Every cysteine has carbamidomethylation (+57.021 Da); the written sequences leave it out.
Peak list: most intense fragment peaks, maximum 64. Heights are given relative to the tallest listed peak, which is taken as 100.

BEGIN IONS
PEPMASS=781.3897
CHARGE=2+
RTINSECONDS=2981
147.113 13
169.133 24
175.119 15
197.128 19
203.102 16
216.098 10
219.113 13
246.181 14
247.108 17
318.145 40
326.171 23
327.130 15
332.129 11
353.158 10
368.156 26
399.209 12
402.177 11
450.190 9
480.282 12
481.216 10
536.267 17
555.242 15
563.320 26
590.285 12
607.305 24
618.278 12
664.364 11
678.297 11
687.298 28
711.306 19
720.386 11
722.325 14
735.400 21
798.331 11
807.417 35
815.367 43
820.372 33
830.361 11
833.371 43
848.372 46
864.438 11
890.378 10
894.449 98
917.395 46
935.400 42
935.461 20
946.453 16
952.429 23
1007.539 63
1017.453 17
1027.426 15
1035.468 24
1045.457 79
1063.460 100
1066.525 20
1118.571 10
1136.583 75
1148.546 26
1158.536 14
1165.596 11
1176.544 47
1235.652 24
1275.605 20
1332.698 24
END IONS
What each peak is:
y1: 175.119
int(PVE): 326.171
b4: 327.130
y3: 399.209
y4: 536.267
b6: 555.242
y5-NH3: 590.285
y5: 607.305
y6: 720.386
y7: 807.417
y8: 894.449
y9: 1007.539
y10-H2O: 1118.571
y10: 1136.583
y11: 1235.652
y12: 1332.698
Best hit: GGDPVELSSLAHSHR
Probability correct: 99%
Mods: none | Elemental formula: C65H104N22O23 | Cleavages seen: 11 of 14 | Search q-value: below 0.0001 | Measured neutral mass: 1560.765 Da | Order not shown by the fragments: G1-D3, S13-H14

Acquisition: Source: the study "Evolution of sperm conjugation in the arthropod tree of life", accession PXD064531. The sample: organism: Cuerna striata; material: spermatostyles (pooled from several males); extract: SDS-PAGE gel slice, in-gel tryptic digest; fraction: gel slice 2. Peptides were generated by digestion with trypsin. Data acquired on Orbitrap Fusion Lumos.